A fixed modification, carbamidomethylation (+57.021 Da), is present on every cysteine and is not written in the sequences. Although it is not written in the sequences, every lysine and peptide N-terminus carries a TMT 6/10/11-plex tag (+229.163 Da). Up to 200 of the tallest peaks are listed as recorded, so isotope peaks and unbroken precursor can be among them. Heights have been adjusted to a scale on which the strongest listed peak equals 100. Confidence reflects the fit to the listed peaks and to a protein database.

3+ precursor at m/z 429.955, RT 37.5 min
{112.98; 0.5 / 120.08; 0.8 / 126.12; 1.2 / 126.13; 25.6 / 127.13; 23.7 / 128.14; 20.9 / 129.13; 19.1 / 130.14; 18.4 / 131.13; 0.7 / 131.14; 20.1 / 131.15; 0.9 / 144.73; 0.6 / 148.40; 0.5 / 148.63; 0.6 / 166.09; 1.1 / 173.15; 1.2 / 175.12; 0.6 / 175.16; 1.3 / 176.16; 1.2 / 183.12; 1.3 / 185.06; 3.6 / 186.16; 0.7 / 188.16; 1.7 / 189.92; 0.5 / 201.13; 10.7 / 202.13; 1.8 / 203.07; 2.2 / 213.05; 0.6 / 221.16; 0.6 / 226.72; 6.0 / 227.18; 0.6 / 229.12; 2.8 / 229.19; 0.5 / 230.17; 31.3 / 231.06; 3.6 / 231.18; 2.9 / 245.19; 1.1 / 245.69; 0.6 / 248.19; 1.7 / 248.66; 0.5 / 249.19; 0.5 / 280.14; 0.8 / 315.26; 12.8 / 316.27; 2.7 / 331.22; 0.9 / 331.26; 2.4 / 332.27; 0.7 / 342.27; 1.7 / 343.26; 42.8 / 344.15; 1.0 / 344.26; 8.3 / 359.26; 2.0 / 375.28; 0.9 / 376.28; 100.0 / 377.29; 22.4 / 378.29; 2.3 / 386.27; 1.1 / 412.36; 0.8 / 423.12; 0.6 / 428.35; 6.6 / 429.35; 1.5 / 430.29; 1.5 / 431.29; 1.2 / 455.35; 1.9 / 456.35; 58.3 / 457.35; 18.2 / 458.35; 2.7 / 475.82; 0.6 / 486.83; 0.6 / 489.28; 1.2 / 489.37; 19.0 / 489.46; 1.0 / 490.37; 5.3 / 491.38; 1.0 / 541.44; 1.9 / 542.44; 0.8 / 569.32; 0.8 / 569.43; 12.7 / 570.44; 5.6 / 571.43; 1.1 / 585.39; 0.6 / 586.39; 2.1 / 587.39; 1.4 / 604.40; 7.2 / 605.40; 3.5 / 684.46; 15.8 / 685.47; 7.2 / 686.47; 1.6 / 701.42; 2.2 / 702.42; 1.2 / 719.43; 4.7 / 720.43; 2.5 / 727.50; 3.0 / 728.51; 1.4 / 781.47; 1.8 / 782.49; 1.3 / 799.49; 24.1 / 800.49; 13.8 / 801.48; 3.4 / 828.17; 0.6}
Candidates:
#1 LLLDDLK (0.65)
#2 LLIDDLK (0.30)
Marked peaks (top candidate):
| m/z | ion |
|---|---|
| 126.12 | reporter |
| 126.13 | reporter |
| 127.13 | reporter |
| 128.14 | reporter |
| 129.13 | reporter |
| 130.14 | reporter |
| 131.14 | reporter |
| 131.15 | reporter |
| 201.13 | int. LD-CO |
| 202.13 | int. LD-CO+i |
| 203.07 | int. DD-CO |
| 227.18 | int. LL |
| 229.12 | int. LD |
| 230.17 | cleaved tag |
| 231.06 | int. DD |
| 231.18 | cleaved tag+i |
| 245.19 | y2^2 |
| 245.69 | y2^2+i |
| 315.26 | a1 |
| 316.27 | a1+i |
| 343.26 | b1 |
| 344.15 | int. LDD |
| 344.26 | b1+i |
| 359.26 | y1-NH3 |
| 376.28 | y1 |
| 377.29 | y1+i |
| 378.29 | y1+2i |
| 428.35 | a2 |
| 429.35 | a2+i |
| 456.35 | b2 |
| 457.35 | b2+i |
| 458.35 | b2+2i |
| 489.37 | y2 |
| 490.37 | y2+i |
| 491.38 | y2+2i |
| 541.44 | a3 |
| 542.44 | a3+i |
| 569.43 | b3 |
| 570.44 | b3+i |
| 571.43 | b3+2i |
| 586.39 | y3-H2O |
| 587.39 | y3-H2O+i |
| 604.40 | y3 |
| 605.40 | y3+i |
| 684.46 | b4 |
| 685.47 | b4+i |
| 686.47 | b4+2i |
| 701.42 | y4-H2O |
| 702.42 | y4-H2O+i |
| 719.43 | y4 |
| 720.43 | y4+i |
| 781.47 | b5-H2O |
| 782.49 | b5-H2O+i |
| 799.49 | b5 |
| 800.49 | b5+i |

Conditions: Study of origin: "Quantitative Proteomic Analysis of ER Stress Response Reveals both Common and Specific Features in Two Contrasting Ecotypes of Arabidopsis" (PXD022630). Sample source (organism): Arabidopsis thaliana. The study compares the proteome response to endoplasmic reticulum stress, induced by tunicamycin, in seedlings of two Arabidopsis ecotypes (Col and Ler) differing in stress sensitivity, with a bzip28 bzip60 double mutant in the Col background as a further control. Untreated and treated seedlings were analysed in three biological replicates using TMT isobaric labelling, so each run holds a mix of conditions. Experimental condition: material: whole seedlings. The protease used was trypsin. Spectra were recorded on Q Exactive using HCD fragmentation.